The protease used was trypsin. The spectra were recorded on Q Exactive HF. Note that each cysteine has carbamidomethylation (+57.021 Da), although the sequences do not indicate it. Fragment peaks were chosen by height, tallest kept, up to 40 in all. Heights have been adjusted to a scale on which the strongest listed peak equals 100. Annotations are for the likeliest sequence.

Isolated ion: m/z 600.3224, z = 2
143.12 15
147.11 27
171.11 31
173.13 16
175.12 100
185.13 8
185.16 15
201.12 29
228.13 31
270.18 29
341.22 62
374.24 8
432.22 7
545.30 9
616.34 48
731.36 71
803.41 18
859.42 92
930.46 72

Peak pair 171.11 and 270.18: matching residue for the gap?
For a gap of 99.07, the match is valine (V), with residue mass 99.07.

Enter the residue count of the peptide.
The peptide is 13 residues long.

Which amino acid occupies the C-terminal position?
Arginine, R.

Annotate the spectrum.
m/z 175.12: y1 +R
m/z 432.22: y4 +AEG
m/z 545.30: y5 +I
m/z 616.34: y6 +A
m/z 731.36: y7 +D
m/z 859.42: y9 +GA
m/z 930.46: y10 +A
m/z 171.11: b2 +LG
m/z 270.18: b3 +V
m/z 341.22: b4 +A
m/z 143.12: a2
m/z 185.13: AI internal
m/z 228.13: GVA internal

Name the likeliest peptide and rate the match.
1) LGVAGADAIAEGR 99%

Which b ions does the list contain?
b2, b3 and b4.

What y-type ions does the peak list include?
y1, y4, y5, y6, y7, y9 and y10.